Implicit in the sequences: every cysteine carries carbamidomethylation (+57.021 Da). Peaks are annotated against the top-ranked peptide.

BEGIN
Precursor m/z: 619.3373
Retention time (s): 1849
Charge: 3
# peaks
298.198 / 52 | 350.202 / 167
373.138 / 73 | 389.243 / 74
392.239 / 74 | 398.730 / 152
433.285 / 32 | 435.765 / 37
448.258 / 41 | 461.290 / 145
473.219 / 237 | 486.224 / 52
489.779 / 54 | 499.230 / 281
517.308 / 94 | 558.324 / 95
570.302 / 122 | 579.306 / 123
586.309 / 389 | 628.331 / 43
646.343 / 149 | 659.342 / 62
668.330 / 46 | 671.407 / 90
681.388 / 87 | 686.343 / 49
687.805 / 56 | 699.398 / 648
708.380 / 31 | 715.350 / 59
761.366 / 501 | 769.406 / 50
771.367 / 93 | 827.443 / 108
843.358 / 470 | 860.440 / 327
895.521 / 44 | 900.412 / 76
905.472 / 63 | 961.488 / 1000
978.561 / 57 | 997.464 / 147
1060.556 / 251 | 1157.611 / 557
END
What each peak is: y8 (961.488), b6 (699.398), y10 (1157.611), y6 (761.366), b5 (586.309), y7 (860.440), y9 (1060.556), b4 (473.219), b6 2+ (350.202), b7 2+ (398.730), y5 (646.343), int PHLL (461.290), y10 2+ (579.306), y10-H2O 2+ (570.302), y4 (517.308), b6-H2O (681.388), y3 (389.243), int DEQ (373.138), b9-H2O (978.561), b9-H2O 2+ (489.779), int DEQL (486.224), b8 (895.521), y5-H2O (628.331), b8 2+ (448.258)
Match: THPHLLPVTVDEQLEK [0.99]
Formula: C83H134N22O26
Calculated mass: 1854.9840 Da
Precursor mass error: +3.3 ppm
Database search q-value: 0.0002
Observed mass: 1854.990 Da

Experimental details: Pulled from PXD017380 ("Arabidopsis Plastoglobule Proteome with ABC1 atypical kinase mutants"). The biological source of the sample is Arabidopsis thaliana. Conditions of this sample: strain: Col-0; time: 2.5 weeks growth; medium: soil, 16 hour photoperiod. Proteins were digested with trypsin. Measurements were performed with Q Exactive as the instrument.